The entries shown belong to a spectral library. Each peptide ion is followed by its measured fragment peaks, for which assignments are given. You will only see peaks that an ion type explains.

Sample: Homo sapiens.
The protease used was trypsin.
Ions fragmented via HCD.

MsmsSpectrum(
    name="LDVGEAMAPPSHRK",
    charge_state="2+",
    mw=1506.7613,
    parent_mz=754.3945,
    masses=[110.072,129.103,130.087,147.113,157.098,187.073,201.125,203.086,229.119,258.110,286.142,303.216,385.214,401.170,440.276,497.771,514.256,562.294,575.307,585.293,590.797,624.362,640.333,697.851,704.390,716.335,721.413,787.374,792.451,906.473,923.495,994.530,1123.574,1180.595],
    heights=[8,14,6,12,2,5,5,5,13,9,5,2,2,4,3,5,4,5,4,9,10,9,22,2,6,5,100,6,34,2,24,24,5,17],
    ion=["immonium H","y1-H2O","y1-NH3","y1","VG internal","GE internal","a2","AM internal","b2","GEA internal","VGE internal","y2","b4","DVGE internal","y3","y9^2","b5","y10^2","PPSHR internal","b6","y11^2","y5","y12^2","y13^2","y6-NH3","b7","y6","b8","y7","y8-NH3","y8","y9","y10","y11"]
)
ID confidence: confident

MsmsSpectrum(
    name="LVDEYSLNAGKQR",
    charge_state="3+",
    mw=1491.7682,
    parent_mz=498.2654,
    masses=[101.072,102.055,136.076,175.119,185.165,213.160,337.190,408.141,437.247,488.301,518.782,559.332,632.305,640.816,673.376,786.468,873.492,1036.549],
    heights=[18,22,50,25,100,21,6,10,22,14,31,15,6,57,30,13,33,15],
    ion=["immonium Q","immonium E","immonium Y","y1","a2","b2","y6^2","DEY internal","y8^2","y4","y9^2","y5","y11-NH3^2","y11^2","y6","y7","y8","y9"]
)
ID confidence: confident

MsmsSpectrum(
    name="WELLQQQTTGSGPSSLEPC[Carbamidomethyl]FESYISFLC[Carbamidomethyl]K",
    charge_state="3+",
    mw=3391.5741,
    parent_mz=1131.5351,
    masses=[120.081,133.043,147.113,159.092,173.129,201.123,230.096,242.114,243.134,257.125,258.091,288.135,307.144,316.129,355.234,405.159,420.228,429.214,437.149,514.252,514.303,534.201,542.297,567.296,621.232,654.328,670.358,767.412,775.854,784.297,909.452,926.474,930.475,1017.508,1027.529,1110.558,1128.564,1146.551,1254.611,1272.626,1293.620,1329.646,1453.649,1550.703,1679.749,1680.749],
    heights=[8,7,10,12,7,6,16,6,6,10,36,5,46,40,6,16,27,39,6,10,6,31,11,21,8,69,15,30,52,11,6,17,17,36,7,6,6,25,6,6,30,6,10,100,11,13],
    ion=["immonium F","immonium C(cam)","y1","immonium W","SL-CO internal","SL internal","PC[Carbamidomethyl]-CO internal","SGP internal","EL internal","QQ internal","PC[Carbamidomethyl] internal","a2","y2","b2","LLQ internal","PC[Carbamidomethyl]F internal","y3","b3","C[Carbamidomethyl]FE internal","PSSLE internal","a4","EPC[Carbamidomethyl]F internal","b4","y4","PC[Carbamidomethyl]FES internal","y5","b5","y6","y12^2","PC[Carbamidomethyl]FESY internal","b7-NH3","b7","y7","y8","b8","b9-H2O","b9","y9","b11-H2O","b11","y10","b12","y11","y12","y13","y13 13C"]
)
ID confidence: confident

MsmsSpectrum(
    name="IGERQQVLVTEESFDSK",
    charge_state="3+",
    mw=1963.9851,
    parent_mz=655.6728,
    masses=[101.072,102.056,120.082,129.103,130.087,147.113,173.129,183.113,187.071,201.124,203.104,216.135,231.098,234.146,263.104,349.173,356.692,397.716,406.228,462.768,496.240,583.274,694.308,712.369,783.450,811.446,841.358,924.538,942.409,1041.478,1154.562],
    heights=[12,16,31,41,19,42,11,8,10,22,23,11,28,47,12,16,31,9,54,20,13,31,8,28,21,80,32,49,100,52,24],
    ion=["immonium Q","immonium E","immonium F","y1-H2O","y1-NH3","y1","VT-CO internal","VT-H2O internal","GE internal","VT internal","TE-CO internal","y2-H2O","TE internal","y2","FD internal","y3","b6^2","b7-NH3^2","b7^2","b8^2","y4","y5","y6-H2O","b6","a7","b7","y7","b8","y8","y9","y10"]
)
ID confidence: confident